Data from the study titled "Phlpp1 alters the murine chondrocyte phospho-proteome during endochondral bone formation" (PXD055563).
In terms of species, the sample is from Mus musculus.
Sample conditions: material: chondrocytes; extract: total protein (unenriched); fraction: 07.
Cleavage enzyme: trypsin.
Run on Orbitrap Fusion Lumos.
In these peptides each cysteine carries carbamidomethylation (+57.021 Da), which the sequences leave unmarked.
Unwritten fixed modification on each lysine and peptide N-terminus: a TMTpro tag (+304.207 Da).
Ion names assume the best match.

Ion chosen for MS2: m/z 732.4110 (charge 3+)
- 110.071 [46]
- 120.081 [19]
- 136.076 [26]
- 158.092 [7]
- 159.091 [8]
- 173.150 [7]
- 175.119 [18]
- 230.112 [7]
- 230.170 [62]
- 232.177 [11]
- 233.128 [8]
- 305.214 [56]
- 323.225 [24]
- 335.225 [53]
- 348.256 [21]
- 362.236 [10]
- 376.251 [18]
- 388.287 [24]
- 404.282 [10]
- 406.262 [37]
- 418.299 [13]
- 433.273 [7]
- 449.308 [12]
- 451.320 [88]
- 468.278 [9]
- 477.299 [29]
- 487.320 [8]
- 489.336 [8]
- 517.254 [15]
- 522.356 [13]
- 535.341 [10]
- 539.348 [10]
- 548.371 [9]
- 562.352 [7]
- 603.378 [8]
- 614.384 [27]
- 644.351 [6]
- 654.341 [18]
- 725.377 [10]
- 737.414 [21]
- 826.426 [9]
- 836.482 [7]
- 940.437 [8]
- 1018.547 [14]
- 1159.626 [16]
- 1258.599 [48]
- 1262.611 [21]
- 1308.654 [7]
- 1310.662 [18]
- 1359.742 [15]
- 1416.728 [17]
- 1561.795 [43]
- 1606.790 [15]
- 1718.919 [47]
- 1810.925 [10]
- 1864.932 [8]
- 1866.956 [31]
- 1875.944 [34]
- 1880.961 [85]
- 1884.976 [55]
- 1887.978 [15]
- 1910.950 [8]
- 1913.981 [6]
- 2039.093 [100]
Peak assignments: 136.076: Y immonium, 305.214: tag ion, 406.262: b1, 449.308: a2, 451.320: y1, 477.299: b2, 737.414: b4, 836.482: b5, 1159.626: y8, 1359.742: y10, 1416.728: b11, 1718.919: y13
Candidate peptides:
  TAPYVVTGSVDQTVK, carrying a sodium ion in place of a proton (+21.982 Da) at an undetermined site (strong)
From protein: Platelet-activating factor acetylhydrolase IB subunit beta (Pafah1b1, P63005)
Residues: 391-405
Neutral mass: 2194.211 Da